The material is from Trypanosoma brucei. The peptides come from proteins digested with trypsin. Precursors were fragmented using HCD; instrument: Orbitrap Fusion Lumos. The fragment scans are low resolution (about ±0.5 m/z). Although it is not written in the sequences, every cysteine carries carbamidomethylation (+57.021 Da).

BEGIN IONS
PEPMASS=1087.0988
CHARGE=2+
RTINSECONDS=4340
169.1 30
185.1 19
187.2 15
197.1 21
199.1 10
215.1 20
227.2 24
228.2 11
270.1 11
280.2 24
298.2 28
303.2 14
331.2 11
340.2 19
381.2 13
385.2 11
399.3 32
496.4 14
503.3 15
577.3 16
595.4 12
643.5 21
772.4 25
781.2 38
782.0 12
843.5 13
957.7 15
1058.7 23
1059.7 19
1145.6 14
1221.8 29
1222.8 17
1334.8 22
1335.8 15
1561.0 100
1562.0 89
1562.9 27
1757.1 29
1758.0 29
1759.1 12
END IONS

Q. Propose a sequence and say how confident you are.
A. LTTTPVPELYTNAENLLGVK
Confidence: 99%

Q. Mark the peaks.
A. 187.2 [a2+], 197.1 [b2-H2O+], 215.1 [b2+], 298.2 [b3-H2O+], 303.2 [y3+], 399.3 [b4-H2O+], 496.4 [b5-H2O+], 595.4 [b6-H2O+], 643.5 [y6+], 781.2 [y14++], 843.5 [y8+], 957.7 [y9+], 1058.7 [y10+], 1221.8 [y11+], 1222.8 [y11+ isotope], 1334.8 [y12+], 1335.8 [y12+ isotope], 1561.0 [y14+], 1562.0 [y14+ isotope], 1757.1 [y16+], 1758.0 [b16+], 1759.1 [b16+ isotope]

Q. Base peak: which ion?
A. That peak, m/z 1561.0, is y14+: the last 14 residues (PELYTNAENLLGVK), charge 1+.

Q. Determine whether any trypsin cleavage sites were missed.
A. No.